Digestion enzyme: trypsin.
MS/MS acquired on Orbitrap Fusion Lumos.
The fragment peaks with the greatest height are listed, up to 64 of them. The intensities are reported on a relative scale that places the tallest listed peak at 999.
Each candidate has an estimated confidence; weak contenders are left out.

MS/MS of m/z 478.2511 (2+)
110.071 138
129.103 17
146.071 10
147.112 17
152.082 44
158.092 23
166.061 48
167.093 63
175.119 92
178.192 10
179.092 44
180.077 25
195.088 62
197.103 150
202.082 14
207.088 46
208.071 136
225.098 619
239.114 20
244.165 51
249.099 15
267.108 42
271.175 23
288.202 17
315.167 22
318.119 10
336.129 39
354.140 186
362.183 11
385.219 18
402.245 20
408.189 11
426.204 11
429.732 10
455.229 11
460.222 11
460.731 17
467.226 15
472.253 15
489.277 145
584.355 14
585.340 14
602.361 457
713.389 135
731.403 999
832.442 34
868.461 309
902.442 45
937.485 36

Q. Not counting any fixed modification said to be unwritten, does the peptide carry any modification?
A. None to report.

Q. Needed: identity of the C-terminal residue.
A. Arginine, symbol R.

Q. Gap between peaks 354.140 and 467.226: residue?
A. For a gap of 113.086, the match is leucine or isoleucine (L/I), with residue mass 113.084.

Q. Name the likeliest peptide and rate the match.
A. SHELSNLR
Confidence: 0.99
Also possible: -

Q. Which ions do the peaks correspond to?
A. 731.403: y(6), 225.098: b(2), 602.361: y(5), 868.461: y(7), 354.140: b(3), 197.103: a(2), 489.277: y(4), 110.071: H immonium, 713.389: y(6)-H2O, 175.119: y(1), 207.088: b(2)-H2O, 267.108: int(HE), 336.129: b(3)-H2O, 158.092: y(1)-NH3, 271.175: y(2)-NH3, 315.167: int(LSN), 239.114: int(HE-CO), 402.245: y(3), 385.219: y(3)-NH3, 288.202: y(2), 249.099: int(HE-H2O), 472.253: y(4)-NH3, 467.226: b(4), 584.355: y(5)-H2O, 202.082: int(SN), 585.340: y(5)-NH3

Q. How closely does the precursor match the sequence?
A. -0.7 ppm, based on a calculated m/z of 478.2514.

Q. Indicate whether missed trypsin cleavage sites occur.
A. No missed sites.

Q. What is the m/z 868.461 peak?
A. The signal at m/z 868.461 is annotated y(7): the last 7 residues (HELSNLR), charge 1+.

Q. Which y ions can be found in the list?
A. y1, y2, y3, y4, y5, y6 and y7.